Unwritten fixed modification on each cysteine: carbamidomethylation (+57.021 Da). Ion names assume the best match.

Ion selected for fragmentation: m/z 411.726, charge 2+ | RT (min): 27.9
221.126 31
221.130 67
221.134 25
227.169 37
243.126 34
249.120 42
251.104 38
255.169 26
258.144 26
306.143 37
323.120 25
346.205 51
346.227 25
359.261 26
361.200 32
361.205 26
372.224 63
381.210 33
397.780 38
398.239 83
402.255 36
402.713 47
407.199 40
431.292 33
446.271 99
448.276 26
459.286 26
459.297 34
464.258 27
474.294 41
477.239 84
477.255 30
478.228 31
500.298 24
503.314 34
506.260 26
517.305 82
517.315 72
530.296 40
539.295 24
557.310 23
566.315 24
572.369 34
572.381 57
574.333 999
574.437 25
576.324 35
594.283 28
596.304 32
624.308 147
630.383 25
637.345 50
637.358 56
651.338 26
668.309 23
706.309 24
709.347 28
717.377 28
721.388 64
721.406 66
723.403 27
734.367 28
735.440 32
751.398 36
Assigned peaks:
  446.27 y4
  517.31 y5 +A
  574.33 y6 +G
  721.41 y7 +F
  361.21 y7^2
  249.12 b2 +TF
  306.14 b3 +G
  478.23 b5 +AT
  557.31 y6-NH3
  221.13 a2
Possible peptides:
#1 TFGATGLR [0.95]
Theoretical neutral mass: 821.4396 Da
Intensity explained: 42%
Bonds covered: 5 of 7
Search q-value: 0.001
From protein: Aromatic-amino-acid aminotransferase 2 (NEF87_002444, A0ABY6HUD6)
Residues: 234-241
Organism: Candidatus Lokiarchaeum
Stretches of unproven order: G6-R8

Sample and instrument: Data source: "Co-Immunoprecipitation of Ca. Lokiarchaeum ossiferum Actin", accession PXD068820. Sample origin: Candidatus Lokiarchaeum ossiferum. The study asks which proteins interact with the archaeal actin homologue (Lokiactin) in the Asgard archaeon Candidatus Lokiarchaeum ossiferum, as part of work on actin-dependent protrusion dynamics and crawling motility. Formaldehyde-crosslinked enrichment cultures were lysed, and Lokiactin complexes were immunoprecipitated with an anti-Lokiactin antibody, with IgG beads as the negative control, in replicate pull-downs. Cleaved with trypsin. Data were collected on timsTOF HT.